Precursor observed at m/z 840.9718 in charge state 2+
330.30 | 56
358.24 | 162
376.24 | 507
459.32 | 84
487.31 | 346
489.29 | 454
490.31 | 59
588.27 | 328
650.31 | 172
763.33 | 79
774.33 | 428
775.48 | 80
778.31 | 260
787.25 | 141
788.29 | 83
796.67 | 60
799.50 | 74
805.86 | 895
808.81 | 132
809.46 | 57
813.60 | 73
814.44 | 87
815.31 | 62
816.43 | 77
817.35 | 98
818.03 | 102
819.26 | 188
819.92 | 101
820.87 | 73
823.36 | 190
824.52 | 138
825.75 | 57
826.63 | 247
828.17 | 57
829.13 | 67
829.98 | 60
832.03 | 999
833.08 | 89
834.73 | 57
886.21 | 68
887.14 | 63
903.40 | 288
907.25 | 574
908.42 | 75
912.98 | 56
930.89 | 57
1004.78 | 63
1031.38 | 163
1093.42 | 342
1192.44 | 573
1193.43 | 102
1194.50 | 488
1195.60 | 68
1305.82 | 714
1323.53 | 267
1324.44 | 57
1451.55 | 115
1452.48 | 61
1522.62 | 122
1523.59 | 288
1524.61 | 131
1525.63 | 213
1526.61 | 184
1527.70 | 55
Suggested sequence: [TMT6plex]-QEYQEWVIK[TMT6plex] (99%)
PTMs: a TMT 6/10/11-plex tag on the N-terminus and a TMT 6/10/11-plex tag on K9
Formula: C73[13C]8H123N15[15N]2O21
Monoisotopic mass: 1679.9289 Da
Mass error: +0.1 ppm
Bonds covered: 8 of 8
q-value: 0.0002
Protein: FERRY endosomal RAB5 effector complex subunit 3 (Ferry3, Q91YN0)
Organism: Mus musculus
Neutral mass: 1679.929 Da
Residues whose order the peaks leave open: none
Ion assignments: 330.30: a1; 358.24: b1 or y1-H2O; 376.24: y1; 459.32: a2; 487.31: b2; 489.29: y2; 490.31: y2 13C; 588.27: y3; 650.31: b3; 774.33: y4; 775.48: y4 13C; 778.31: b4; 832.03: p-H2O++; 903.40: y5; 907.25: b5; 908.42: b5 13C; 1031.38: y6; 1093.42: b6; 1192.44: b7; 1193.43: b7 13C; 1194.50: y7; 1195.60: y7 13C; 1323.53: y8; 1324.44: y8 13C

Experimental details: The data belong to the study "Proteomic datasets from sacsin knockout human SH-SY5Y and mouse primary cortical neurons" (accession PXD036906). Sample from Mus musculus. The proteins had been digested by trypsin. Method used for fragmentation: CID. Expect fragment mass errors of up to 0.5 m/z.